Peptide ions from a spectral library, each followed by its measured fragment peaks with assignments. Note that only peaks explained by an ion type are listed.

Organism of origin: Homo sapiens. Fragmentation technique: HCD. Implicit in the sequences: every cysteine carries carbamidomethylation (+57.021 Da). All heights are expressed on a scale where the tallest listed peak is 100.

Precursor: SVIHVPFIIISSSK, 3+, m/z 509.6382
-----
1) 110.072|7 [H immonium]
2) 120.081|10 [F immonium]
3) 129.103|6 [y1-H2O]
4) 130.087|3 [y1-NH3]
5) 147.113|7 [y1]
6) 159.113|15 [a2]
7) 187.108|4 [b2]
8) 199.181|20 [internal II-CO]
9) 201.124|3 [internal IS]
10) 209.141|4 [internal HV-CO]
11) 216.135|6 [y2-H2O]
12) 227.176|10 [internal II]
13) 234.145|16 [y2]
14) 237.135|7 [internal HV]
15) 245.129|4 [internal PF]
16) 251.152|9 [internal IH]
17) 261.153|4 [y5^2+]
18) 303.167|2 [y3-H2O]
19) 317.190|4 [b6^2+]
20) 317.693|5 [y6^2+]
21) 321.178|22 [y3]
22) 350.220|15 [internal VIH]
23) 358.215|2 [internal PFI]
24) 390.199|5 [y4-H2O]
25) 408.210|76 [y4]
26) 409.259|5 [a4]
27) 419.245|1 [b4-H2O]
28) 437.252|38 [b4]
29) 447.770|2 [y8^2+]
30) 481.255|3 [internal HVPF]
31) 503.284|6 [y5-H2O]
32) 518.309|6 [b5-H2O]
33) 521.295|92 [y5]
34) 536.321|100 [b5]
35) 616.369|3 [y6-H2O]
36) 633.379|7 [b6]
37) 634.379|85 [y6]
38) 747.465|15 [y7]
39) 752.450|5 [a7]
40) 780.443|61 [b7]
41) 865.533|4 [a8]
42) 893.525|30 [b8]
43) 991.584|8 [y9]
44) 1006.614|7 [b9]
-----
Estimated confidence: firm

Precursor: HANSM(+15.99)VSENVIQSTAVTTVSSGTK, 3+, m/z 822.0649
-----
1) 110.071|7 [H immonium]
2) 129.102|10 [y1-H2O]
3) 130.086|9 [y1-NH3]
4) 147.112|9 [y1]
5) 199.070|12 [internal SE-H2O]
6) 209.102|10 [b2]
7) 217.080|7 [internal SE]
8) 242.149|16 [internal IQ]
9) 305.180|14 [y3]
10) 331.124|16 [internal SEN]
11) 363.153|10 [b7-H2O^2+]
12) 372.158|9 [b7^2+]
13) 392.211|35 [y4]
14) 427.673|10 [b8-H2O^2+]
15) 430.191|14 [internal VSEN]
16) 479.244|48 [y5]
17) 493.701|11 [b9^2+]
18) 543.234|100 [b10^2+]
19) 557.211|15 [b5]
20) 578.312|27 [y6]
21) 592.279|8 [b6-CH4SO]
22) 628.284|7 [a6]
23) 656.278|45 [b6]
24) 679.360|38 [y7]
25) 743.307|13 [b7]
26) 780.406|65 [y8]
27) 861.467|9 [y9-H2O]
28) 872.344|15 [b8]
29) 879.474|51 [y9]
30) 950.507|31 [y10]
31) 986.394|48 [b9]
32) 1021.460|15 [b10-CH4SO]
33) 1051.563|16 [y11]
34) 1085.464|74 [b10]
35) 1138.592|28 [y12]
36) 1198.547|27 [b11]
37) 1266.647|13 [y13]
-----
Estimated confidence: firm